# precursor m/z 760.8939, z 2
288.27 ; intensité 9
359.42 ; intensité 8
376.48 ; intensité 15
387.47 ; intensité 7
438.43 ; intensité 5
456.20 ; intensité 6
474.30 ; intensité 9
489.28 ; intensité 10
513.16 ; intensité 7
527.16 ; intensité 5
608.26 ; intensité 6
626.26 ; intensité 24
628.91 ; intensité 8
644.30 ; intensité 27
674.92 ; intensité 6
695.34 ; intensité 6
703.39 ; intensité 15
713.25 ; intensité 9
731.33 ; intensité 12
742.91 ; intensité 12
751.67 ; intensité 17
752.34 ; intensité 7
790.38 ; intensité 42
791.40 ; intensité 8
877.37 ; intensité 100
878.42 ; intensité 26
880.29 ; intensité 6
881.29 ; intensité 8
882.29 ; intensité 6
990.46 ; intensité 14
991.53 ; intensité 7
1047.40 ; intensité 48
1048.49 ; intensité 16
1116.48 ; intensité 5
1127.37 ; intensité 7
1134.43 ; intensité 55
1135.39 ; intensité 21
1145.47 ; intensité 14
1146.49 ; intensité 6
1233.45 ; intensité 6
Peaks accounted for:
m/z 376.48: y4
m/z 489.28: y5 +L
m/z 703.39: y7 +DV
m/z 790.38: y8 +S
m/z 877.37: y9 +S
m/z 990.46: y10 +L
m/z 1047.40: y11 +G
m/z 1134.43: y12 +S
m/z 1233.45: y13 +V
m/z 674.92: y14++ +D
m/z 288.27: b3 +TAD
m/z 474.30: b5 +VS
m/z 644.30: b7 +GL
m/z 731.33: b8 +S
m/z 1145.47: b12
m/z 1116.48: y12-H2O
m/z 608.26: y13-H2O++
m/z 456.20: b5-H2O
m/z 513.16: b6-H2O
m/z 626.26: b7-H2O
m/z 713.25: b8-H2O
m/z 1127.37: b12-H2O
m/z 751.67: precursor-H2O++
m/z 791.40: y8 isotope
m/z 878.42: y9 isotope
m/z 991.53: y10 isotope
m/z 1048.49: y11 isotope
m/z 1135.39: y12 isotope
m/z 1146.49: b12 isotope
Possible identities:
1. TADVSGLSSDVLSAAK (confidence 99%)
Formula: C63H109N17O26
Error: +0.2 ppm
Cleavages seen: 10 of 15
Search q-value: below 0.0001
Measured neutral mass: 1519.773 Da
Order taken from the database: T1-A2, D10-V11, S13-K16

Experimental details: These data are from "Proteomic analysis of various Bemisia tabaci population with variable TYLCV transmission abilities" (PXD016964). Species of origin: Bemisia tabaci. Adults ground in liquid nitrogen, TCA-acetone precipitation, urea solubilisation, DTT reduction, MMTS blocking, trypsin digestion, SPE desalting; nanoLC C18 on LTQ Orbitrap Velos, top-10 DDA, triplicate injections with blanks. Sample conditions: material: whole adult insects; medium: cotton seedlings. The protein sample was treated with trypsin for digestion. Analysis was carried out on LTQ Orbitrap Velos. The fragment scans are low resolution (about ±0.5 m/z).